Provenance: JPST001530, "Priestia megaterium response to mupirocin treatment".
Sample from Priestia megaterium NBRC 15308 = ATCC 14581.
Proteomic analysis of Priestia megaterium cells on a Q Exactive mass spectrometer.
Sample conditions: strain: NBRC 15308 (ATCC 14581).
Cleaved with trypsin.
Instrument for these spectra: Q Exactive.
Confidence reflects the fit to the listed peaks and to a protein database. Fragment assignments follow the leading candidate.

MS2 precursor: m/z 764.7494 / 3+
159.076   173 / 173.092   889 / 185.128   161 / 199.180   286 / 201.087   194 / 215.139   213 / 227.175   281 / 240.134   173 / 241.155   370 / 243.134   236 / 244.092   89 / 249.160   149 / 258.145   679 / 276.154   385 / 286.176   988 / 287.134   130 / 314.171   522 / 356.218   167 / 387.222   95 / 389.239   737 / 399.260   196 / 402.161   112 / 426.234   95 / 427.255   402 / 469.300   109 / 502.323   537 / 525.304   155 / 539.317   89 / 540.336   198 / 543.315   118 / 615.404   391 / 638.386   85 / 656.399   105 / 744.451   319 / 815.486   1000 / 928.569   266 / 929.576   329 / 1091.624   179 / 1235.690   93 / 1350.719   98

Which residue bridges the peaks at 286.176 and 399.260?
Subtraction gives 113.084, which matches the residue mass of leucine or isoleucine (L/I) (113.084).

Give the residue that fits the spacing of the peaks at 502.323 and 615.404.
gap=113.081; residue=leucine or isoleucine (L/I); residue mass=113.084

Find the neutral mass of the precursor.
In daltons, 2291.226, from (m/z − 1.00728) × 3.

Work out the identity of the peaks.
y2 +EK (276.154); y3 +L (389.239); y4 +L (502.323); y5 +L (615.404); y6 +E (744.451); y7 +A (815.486); y8 +L (928.569); y11 +GSY (1235.690); y12 +D (1350.719); b2 +TA (173.092); b3 +L (286.176); b4 +I (399.260); b7 +TGV (656.399); y2-H2O (258.145); b6-H2O (539.317); b7-H2O (638.386); internal TG (159.076); internal AL (185.128); internal LI-CO (199.180); internal AE (201.087); internal IT (215.139); internal LI (227.175); internal EL (243.134); internal QD (244.092); internal TGQ (287.134); internal LAE (314.171); internal ELL (356.218); internal TGQD (402.161); internal LAEL (427.255); internal ELLL (469.300)

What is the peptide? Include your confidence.
TALITGVTGQDGSYLAELLLEK
Match probability: 99%

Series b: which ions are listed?
b2, b3, b4 and b7.